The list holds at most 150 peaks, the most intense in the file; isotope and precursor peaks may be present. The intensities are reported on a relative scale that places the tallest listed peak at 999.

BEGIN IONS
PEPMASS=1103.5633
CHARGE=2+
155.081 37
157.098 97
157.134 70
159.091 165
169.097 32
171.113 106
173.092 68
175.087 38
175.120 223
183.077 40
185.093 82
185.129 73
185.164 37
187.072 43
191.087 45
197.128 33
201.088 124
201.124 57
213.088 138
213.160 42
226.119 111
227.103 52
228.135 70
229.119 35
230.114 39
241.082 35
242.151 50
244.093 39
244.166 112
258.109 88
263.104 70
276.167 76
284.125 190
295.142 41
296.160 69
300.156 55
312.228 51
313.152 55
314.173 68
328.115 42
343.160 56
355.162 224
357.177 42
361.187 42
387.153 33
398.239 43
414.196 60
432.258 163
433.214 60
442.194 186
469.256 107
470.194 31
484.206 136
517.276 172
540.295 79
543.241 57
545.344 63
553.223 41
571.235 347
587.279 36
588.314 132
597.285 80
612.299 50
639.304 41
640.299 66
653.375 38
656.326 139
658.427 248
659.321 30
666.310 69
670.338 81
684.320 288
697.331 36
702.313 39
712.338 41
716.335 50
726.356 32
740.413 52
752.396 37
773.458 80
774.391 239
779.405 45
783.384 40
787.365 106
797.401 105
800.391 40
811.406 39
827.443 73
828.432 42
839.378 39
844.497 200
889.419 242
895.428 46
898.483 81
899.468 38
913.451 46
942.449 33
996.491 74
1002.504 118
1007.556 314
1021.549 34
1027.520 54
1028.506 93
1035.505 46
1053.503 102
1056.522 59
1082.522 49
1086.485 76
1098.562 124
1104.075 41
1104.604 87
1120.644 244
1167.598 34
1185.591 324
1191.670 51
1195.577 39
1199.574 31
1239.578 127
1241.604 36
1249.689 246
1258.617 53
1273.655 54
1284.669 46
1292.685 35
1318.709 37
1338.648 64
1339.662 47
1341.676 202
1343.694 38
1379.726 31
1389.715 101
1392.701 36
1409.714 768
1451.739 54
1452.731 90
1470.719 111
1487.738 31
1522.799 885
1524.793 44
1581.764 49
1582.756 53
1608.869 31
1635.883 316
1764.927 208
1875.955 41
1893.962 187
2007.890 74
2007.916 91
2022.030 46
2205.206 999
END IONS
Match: SPQEEILC[+57.0215]ELYADLLGVTR
Match confidence: 90%
Error: +6.0 ppm
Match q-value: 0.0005
From protein: Tyrocidine synthase 3 (tycC3, A0ABY3YY77)
Taxon: Streptomyces rimosus
Order not shown by the fragments: S1-P2, G16-V17
What each peak is: y1 175.120, y2 276.167, y4 432.258, y5 545.344, y6 658.427, y7 773.458, y8 844.497, y9 1007.556, y10 1120.644, y11 1249.689, y12 1409.714, y13 1522.799, y14 1635.883, y15 1764.927, y16 1893.962, y17 2022.030, b2 185.093, b3 313.152, b4 442.194, b5 571.235, b6 684.320, b7 797.401, b9 1086.485, b10 1199.574, y12-NH3 1392.701, y16-H2O 1875.955, y17-H2O(2+) 1002.504, b3-H2O 295.142, b5-H2O 553.223, b6-H2O 666.310, b7-H2O 779.405, a2 157.098, a5 543.241, a6 656.326, int. LG 171.113, int. AD 187.072, int. VT 201.124, int. PQ 226.119, int. DL 229.119, int. QE-CO 230.114, int. QE 258.109, int. ADL 300.156, int. PQE 355.162, int. QEE 387.153, int. PQEE 484.206

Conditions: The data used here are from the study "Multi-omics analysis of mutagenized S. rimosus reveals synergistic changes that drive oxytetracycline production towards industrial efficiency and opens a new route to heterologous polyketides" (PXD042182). Species of origin: Streptomyces rimosus subsp. rimosus. Sample details: material: cells. The digest was prepared with trypsin. Instrument = Q Exactive HF. Note that fragments of known charge are reported as if singly charged.